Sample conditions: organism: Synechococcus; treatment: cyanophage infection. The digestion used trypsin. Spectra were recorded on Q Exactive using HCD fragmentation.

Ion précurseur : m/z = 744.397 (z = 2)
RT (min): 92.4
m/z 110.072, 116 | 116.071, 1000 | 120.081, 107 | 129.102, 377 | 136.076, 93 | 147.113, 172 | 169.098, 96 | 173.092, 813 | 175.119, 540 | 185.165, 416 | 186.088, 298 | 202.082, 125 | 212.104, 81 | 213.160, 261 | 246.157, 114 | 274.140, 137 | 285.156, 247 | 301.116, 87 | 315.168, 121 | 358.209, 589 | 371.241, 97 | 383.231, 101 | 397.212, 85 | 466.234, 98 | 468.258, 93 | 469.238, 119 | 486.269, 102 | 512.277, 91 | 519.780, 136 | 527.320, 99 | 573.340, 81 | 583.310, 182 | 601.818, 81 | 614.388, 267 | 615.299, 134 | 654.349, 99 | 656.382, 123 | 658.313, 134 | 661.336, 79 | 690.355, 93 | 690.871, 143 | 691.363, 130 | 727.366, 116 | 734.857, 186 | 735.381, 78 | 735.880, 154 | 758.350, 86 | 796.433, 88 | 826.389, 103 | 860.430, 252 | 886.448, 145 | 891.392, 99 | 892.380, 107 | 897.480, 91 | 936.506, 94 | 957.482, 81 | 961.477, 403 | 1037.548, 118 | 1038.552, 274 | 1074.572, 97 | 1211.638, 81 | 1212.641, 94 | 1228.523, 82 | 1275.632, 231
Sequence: LVSNLTGM[Oxidation]AVQPNK
Reliability: secure
PTMs: oxidation on M8
Elemental formula: C63H110N18O21S
Explained intensity: 34%
Order taken from the database: L1-V2, S3-N4, G7-V10, P12-N13
Peaks accounted for: {"y(3)": 358.21, "a(2)": 185.17, "y(9)": 961.48, "y(1)-H2O": 129.10, "b(2)": 213.16, "y(8)": 860.43, "y(12)": 1275.63, "y(1)": 147.11, "precursor-NH3²⁺": 735.88, "int. SNL": 315.17, "y(4)-NH3": 469.24, "y(4)": 486.27, "b(5)": 527.32, "y(10)": 1074.57, "y(12)-CH4SO+i": 1212.64, "y(4)-H2O": 468.26, "y(9)-CH4SO": 897.48, "y(8)-CH4SO": 796.43, "b(4)-NH3": 397.21, "y(12)-CH4SO": 1211.64}